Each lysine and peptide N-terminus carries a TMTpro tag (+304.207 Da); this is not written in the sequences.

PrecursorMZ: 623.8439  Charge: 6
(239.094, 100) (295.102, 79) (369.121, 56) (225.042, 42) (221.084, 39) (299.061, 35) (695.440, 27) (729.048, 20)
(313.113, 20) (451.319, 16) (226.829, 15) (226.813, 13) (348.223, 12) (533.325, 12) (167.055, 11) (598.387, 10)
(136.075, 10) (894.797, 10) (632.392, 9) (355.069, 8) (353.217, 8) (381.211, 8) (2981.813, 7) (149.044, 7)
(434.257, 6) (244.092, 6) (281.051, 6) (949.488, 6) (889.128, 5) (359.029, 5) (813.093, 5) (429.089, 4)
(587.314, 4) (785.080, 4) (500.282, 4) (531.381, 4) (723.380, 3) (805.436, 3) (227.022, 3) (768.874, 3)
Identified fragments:
- y1 +K, 451.32
- y2 +F, 598.39
- y3 +P, 695.44
- y3^2, 348.22
- b1 +E, 434.26
- b2 +V, 533.33
- b3 +V, 632.39
- b13^3, 729.05
- b15^3 +PA, 785.08
- b18^3 +TLD, 894.80
- immonium Y, 136.08
First choice: EVVEQEYRDQGKDPATLDYVVPFK 0.90
Calculated mass: 3737.0134 Da
Share of listed intensity explained: 21%
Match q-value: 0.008
Measured neutral mass: 3737.020 Da
Order taken from the database: E4-D13, P14-A15, T16-D18, Y19-V21

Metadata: Cleaved with trypsin. Acquired on Orbitrap Fusion Lumos.